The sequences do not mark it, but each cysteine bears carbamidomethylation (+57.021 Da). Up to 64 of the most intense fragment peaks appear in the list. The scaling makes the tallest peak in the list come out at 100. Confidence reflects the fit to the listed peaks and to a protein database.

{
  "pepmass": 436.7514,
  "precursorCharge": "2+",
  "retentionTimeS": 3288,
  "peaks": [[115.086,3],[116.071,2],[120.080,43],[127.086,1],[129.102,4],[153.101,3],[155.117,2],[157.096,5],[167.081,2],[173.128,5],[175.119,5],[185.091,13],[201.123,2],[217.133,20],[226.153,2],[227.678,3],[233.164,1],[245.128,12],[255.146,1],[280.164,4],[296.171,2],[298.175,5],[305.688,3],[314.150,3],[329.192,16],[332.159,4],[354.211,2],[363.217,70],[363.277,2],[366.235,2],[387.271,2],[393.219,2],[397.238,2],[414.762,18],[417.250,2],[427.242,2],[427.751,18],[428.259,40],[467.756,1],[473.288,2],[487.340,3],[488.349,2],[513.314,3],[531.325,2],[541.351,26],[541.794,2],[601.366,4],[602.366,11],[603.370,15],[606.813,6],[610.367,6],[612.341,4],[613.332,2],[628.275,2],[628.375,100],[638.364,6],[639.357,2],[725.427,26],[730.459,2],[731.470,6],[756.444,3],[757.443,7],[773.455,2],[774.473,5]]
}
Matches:
- FPLDPKR - 30%
Measured neutral mass: 871.488 Da
Labelled peaks: 120.080 (imm(F)); 175.119 (y1); 217.133 (a2); 226.153 (int PK); 245.128 (b2); 305.688 (y5-H2O++); 354.211 (y6-H2O++); 363.217 (y6++); 610.367 (y5-H2O); 628.375 (y5); 725.427 (y6)

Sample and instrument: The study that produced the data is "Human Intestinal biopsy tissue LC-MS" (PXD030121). The biological material was derived from Homo sapiens. Digestion was done with trypsin. Spectra were acquired by HCD fragmentation; the instrument was Orbitrap Exploris 480.